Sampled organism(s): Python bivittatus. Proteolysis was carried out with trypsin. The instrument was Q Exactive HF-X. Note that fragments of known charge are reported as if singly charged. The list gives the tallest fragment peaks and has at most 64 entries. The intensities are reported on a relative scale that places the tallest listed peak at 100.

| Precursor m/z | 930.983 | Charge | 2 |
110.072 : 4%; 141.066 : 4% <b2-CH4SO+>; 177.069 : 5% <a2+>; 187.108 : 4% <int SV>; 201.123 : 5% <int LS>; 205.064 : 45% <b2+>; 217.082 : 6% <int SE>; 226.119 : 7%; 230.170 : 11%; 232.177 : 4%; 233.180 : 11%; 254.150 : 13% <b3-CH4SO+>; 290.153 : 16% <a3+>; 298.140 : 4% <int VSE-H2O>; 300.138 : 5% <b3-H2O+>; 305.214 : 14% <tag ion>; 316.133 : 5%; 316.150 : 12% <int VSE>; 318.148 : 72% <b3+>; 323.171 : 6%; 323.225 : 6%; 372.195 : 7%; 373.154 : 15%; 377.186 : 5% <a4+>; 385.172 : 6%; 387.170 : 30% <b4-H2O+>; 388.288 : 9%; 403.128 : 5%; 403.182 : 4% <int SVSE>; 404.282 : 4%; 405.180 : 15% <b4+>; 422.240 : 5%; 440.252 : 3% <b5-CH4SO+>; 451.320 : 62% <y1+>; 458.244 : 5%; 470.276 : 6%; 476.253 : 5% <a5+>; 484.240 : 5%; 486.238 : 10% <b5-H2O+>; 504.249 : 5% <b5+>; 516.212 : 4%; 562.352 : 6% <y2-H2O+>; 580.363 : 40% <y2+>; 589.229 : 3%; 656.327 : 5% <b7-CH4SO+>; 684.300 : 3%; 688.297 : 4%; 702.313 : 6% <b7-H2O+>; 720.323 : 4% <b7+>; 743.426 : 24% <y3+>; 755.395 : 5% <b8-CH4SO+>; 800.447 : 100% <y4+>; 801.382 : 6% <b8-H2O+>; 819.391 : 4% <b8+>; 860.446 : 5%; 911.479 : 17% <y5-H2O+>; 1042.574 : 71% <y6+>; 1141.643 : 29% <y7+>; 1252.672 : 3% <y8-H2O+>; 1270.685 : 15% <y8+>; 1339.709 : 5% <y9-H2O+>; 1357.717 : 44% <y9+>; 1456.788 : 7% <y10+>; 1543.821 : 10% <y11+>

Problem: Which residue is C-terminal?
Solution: The residue is lysine (K).

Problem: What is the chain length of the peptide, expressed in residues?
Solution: Peptide length = 14 residues.

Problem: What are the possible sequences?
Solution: M(ox)GLSVSEVIEGYEK(tmtpro), probability 99%

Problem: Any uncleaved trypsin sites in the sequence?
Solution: No site was missed.

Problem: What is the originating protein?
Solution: T-complex protein 1 subunit theta (CCT8, A0A9F2WJ92), residues 121 to 134.

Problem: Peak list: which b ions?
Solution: b2, b3, b4, b5, b7 and b8.

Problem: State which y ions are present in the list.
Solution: y1, y2, y3, y4, y6, y7, y8, y9, y10 and y11.